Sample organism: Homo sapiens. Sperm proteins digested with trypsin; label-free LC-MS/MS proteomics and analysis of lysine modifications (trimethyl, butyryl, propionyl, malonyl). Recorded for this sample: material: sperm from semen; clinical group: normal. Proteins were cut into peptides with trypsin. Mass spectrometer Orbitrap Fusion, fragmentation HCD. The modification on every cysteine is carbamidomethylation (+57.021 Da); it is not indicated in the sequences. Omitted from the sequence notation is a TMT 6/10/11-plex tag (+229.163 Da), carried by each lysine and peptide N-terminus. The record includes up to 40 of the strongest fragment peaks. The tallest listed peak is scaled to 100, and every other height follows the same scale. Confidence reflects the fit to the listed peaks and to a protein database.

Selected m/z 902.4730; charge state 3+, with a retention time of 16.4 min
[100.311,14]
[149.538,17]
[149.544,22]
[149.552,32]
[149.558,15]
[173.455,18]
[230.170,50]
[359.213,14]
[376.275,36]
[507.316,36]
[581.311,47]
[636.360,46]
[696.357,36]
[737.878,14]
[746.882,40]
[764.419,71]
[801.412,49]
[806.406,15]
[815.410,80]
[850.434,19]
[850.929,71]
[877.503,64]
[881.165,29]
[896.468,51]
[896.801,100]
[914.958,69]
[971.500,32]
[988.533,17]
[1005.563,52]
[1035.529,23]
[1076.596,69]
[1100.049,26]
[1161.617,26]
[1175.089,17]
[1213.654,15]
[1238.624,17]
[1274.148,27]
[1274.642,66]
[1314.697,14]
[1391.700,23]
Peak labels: 896.80 p-NH3+++, 815.41 b(10)++, 764.42 y(4), 850.93 b(11)++, 914.96 b(12)++, 1076.60 y(7), 877.50 y(5), 1005.56 y(6), 896.47 p-H2O+++, 230.17 tag ion, 581.31 b(6)++, 636.36 y(3), 746.88 b(9)++, 507.32 y(2), 376.28 y(1), 696.36 b(8)++, 971.50 b(13)++, 1161.62 b(6), 1100.05 b(15)++, 1035.53 b(14)++, 1391.70 b(8), 988.53 y(6)-NH3, 1213.65 y(8), 806.41 b(10)-H2O++, 359.21 b(1), 737.88 b(9)-H2O++, 1314.70 y(9)
Candidate: ESNEKDTETHAQLQEMK (confidence 0.99)
Modifications: only the fixed ones
Monoisotopic mass: 2704.3946 Da
Precursor error: +0.9 ppm
Matched intensity: 77%
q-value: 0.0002
Protein match: Coiled-coil domain-containing protein 136 (CCDC136, Q96JN2)
Organism: Homo sapiens
Neutral mass: 2704.397 Da
Residues the ladder does not order: S2-D6, T7-E8